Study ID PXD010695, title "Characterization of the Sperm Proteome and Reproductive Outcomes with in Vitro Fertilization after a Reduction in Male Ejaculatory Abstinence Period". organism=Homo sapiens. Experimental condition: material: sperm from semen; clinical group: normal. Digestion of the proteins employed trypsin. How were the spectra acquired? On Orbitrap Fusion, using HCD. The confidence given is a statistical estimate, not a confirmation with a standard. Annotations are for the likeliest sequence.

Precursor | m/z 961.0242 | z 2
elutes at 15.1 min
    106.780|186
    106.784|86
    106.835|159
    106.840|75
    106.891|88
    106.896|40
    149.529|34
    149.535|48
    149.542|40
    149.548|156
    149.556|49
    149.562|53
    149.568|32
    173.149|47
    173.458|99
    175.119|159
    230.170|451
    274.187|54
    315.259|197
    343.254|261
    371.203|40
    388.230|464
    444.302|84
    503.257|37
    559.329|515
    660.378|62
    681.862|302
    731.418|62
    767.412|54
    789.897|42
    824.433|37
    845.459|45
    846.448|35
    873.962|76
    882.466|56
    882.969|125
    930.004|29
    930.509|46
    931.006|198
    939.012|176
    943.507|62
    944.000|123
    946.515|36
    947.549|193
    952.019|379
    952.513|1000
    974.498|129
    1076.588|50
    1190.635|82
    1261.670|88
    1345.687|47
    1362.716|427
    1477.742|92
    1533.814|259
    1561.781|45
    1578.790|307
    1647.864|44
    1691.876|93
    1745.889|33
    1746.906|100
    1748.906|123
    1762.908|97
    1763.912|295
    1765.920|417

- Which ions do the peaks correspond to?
  y1 = 175.12; tag ion = 230.17; y2 = 274.19; a1 = 315.26; b1 = 343.25; y3-NH3 = 371.20; y3 = 388.23; b2 = 444.30; y4 = 503.26; b3 = 559.33; b4 = 660.38; y10++ = 681.86; b5 = 731.42; b10++ = 767.41; y12++ = 789.90; b11++ = 824.43; b6 = 845.46; b12++ = 873.96; y6 = 947.55; parent-H2O++ = 952.02; parent-NH3++ = 952.51; b7 = 974.50; y7 = 1076.59; y8 = 1190.64; y9 = 1261.67; y10-NH3 = 1345.69; y10 = 1362.72; y11 = 1477.74; b10 = 1533.81; y12 = 1578.79; b11 = 1647.86

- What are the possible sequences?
  (+229.16)-ITDTANESK(+229.16)DNVR (almost certain)

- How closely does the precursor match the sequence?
  Theory gives m/z 961.0232; the error is then +1.1 ppm.

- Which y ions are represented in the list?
  y1, y2, y3, y4, y6, y7, y8, y9, y10, y11 and y12.

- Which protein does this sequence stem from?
  Dynein axonemal heavy chain 8 (DNAH8, Q96JB1), residues 223 to 235.

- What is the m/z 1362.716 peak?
  What appears at m/z 1362.716 is y10, namely the last 10 residues (TANESKDNVR), charge 1+.